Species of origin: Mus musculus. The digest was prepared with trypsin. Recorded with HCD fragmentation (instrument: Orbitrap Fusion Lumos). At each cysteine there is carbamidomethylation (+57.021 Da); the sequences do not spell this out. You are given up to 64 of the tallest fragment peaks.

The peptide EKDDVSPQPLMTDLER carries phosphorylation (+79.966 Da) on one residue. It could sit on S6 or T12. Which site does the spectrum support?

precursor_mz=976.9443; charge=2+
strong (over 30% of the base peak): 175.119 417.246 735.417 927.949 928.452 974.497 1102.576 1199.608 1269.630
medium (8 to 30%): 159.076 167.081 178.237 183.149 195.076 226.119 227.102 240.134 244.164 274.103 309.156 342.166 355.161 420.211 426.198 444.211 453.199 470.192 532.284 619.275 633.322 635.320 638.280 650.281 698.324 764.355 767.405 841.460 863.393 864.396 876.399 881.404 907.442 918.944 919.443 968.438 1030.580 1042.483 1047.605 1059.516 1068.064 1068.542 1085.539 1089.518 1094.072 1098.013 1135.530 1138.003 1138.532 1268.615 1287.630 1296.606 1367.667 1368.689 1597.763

The position is S6, as in EKDDVS[Phospho]PQPLMTDLER. y5 at 633.322, y8 at 974.497 and y10 at 1199.608: consistent with S6, not with T12.

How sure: secure, 99%
Assigned peaks:
974.50 → y8
1199.61 → y10
928.45 → prec-H3PO4++ 13C
417.25 → y3
175.12 → y1
927.95 → prec-H3PO4++
240.13 → b2-H2O
633.32 → y5
1085.54 → y9-NH3
764.36 → y6
470.19 → b4-H2O
355.16 → b3-H2O
881.40 → b8-H3PO4
1597.76 → y14-H3PO4